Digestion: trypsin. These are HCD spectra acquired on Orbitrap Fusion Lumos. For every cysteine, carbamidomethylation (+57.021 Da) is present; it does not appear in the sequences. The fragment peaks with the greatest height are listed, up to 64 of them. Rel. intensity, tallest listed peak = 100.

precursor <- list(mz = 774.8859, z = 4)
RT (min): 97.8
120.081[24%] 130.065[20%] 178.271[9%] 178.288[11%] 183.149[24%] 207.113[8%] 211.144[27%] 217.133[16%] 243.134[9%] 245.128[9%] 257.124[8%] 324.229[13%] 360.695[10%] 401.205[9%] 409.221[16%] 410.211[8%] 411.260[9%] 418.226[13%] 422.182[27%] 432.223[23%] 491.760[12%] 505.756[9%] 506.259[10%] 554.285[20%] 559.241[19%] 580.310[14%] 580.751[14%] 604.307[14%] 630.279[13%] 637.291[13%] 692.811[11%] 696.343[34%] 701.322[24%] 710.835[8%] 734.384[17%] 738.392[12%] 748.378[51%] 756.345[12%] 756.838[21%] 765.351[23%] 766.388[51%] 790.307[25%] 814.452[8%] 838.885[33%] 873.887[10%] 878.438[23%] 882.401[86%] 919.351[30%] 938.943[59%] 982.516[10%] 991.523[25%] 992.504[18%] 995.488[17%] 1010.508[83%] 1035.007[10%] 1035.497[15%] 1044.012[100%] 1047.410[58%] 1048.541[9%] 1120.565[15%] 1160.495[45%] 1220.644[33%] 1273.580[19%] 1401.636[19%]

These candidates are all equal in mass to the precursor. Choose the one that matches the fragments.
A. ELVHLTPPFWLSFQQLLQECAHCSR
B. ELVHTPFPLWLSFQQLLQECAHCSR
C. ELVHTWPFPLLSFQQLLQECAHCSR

The answer is C.

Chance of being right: 0.99
Peak identities:
422.182 → y3 +CSR
559.241 → y4 +H
630.279 → y5 +A
790.307 → y6 +C
919.351 → y7 +E
1047.410 → y8 +Q
1160.495 → y9 +L
580.751 → y9++
1273.580 → y10 +L
637.291 → y10++
1401.636 → y11 +Q
701.322 → y11++
765.351 → y12++ +Q
838.885 → y13++ +F
882.401 → y14++ +S
938.943 → y15++ +L
995.488 → y16++ +L
1044.012 → y17++ +P
696.343 → y17+++
243.134 → b2 +EL
580.310 → b5 +VHT
766.388 → b6 +W
432.223 → b7++ +P
1010.508 → b8 +F
505.756 → b8++
554.285 → b9++ +P
1220.644 → b10 +L
692.811 → y11-NH3++
756.345 → y12-H2O++
756.838 → y12-NH3++
873.887 → y14-NH3++
1035.007 → y17-H2O++
1035.497 → y17-NH3++
748.378 → b6-H2O
992.504 → b8-H2O
738.392 → a6
982.516 → a8
183.149 → internal-PL-CO
211.144 → internal-PL
217.133 → internal-PF-CO
245.128 → internal-PF
257.124 → internal-QQ
324.229 → internal-PLL
411.260 → internal-PLLS
120.081 → F immonium
506.259 → b8++ isotope